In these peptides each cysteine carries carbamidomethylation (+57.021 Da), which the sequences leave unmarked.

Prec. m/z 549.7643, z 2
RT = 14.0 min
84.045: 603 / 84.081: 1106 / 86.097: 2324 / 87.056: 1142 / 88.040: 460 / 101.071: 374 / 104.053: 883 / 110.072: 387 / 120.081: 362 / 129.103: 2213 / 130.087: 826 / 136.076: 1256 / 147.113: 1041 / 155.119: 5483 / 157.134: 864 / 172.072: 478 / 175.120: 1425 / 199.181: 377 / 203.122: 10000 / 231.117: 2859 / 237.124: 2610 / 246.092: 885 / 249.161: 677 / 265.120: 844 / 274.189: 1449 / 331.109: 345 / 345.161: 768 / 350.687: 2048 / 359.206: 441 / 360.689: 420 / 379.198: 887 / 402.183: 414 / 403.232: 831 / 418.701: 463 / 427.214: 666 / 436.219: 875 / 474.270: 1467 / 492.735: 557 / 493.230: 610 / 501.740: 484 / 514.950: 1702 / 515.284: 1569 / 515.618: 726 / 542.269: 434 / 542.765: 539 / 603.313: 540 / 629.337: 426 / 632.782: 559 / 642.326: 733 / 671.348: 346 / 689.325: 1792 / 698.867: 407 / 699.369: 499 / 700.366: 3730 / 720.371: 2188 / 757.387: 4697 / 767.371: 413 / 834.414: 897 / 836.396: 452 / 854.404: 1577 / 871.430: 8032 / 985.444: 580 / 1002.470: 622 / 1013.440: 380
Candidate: TYNPYTPSR
Match confidence: 0.90
Alternative assignments: none close
PTMs: none
Precursor mass error: -0.1 ppm
Share of listed intensity explained: 13%
Bond coverage: 4 of 8
Stretches of unproven order: T1-Y2, P4-T6, P7-S8
Labelled peaks: {"237.124": "a(2)", "720.371": "y(6)", "175.120": "y(1)", "136.076": "immonium Y", "87.056": "immonium N", "834.414": "y(7)", "265.120": "b(2)", "359.206": "y(3)", "360.689": "y(6)(2+)"}

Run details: The sample: organism: mouse cecal microbiota; treatment: 100% U-13C glucose labelling; medium: deoxygenated M9 medium with 0.3 g/L sodium thioglycolate; setting: anaerobic incubation. Enzyme used for proteolysis: trypsin. Precursors were fragmented using HCD; instrument: Orbitrap Fusion Lumos.